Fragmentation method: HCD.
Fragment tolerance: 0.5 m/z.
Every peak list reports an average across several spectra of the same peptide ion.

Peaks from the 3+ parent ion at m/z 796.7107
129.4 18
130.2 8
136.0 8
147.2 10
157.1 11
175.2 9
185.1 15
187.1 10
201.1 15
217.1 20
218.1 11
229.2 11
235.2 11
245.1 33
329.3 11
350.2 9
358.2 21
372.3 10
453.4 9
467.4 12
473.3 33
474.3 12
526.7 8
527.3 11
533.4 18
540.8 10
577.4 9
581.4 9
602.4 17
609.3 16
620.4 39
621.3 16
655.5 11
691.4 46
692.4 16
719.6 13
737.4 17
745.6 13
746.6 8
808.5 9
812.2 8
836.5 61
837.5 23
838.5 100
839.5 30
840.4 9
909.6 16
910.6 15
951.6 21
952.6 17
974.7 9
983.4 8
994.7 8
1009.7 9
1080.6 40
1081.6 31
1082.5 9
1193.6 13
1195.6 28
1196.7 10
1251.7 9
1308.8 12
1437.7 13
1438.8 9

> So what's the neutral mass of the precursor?
2387.110 Da; that is (m/z − 1.00728) times 3.

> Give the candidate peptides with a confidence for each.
{"LNPHDC[+57.0215]VPFIDEIFASGEEAK": 0.99}

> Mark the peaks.
147.2 -> y1, 533.4 -> y5, 620.4 -> y6, 691.4 -> y7, 838.5 -> y8, 951.6 -> y9, 1195.6 -> y11, 577.4 -> b5, 737.4 -> b6, 836.5 -> b7, 467.4 -> b8++, 1193.6 -> b10, 1437.7 -> b12, 329.3 -> y3-H2O, 602.4 -> y6-H2O, 808.5 -> a7, 540.8 -> y10++ or b9++, 719.6 -> b12++ or y13-H2O++, 1080.6 -> b9 or y10, 1308.8 -> y12 or b11, 621.3 -> y6 M+1, 692.4 -> y7 M+1, 837.5 -> b7 M+1, 839.5 -> y8 M+1, 952.6 -> y9 M+1, 1196.7 -> y11 M+1, 1438.8 -> b12 M+1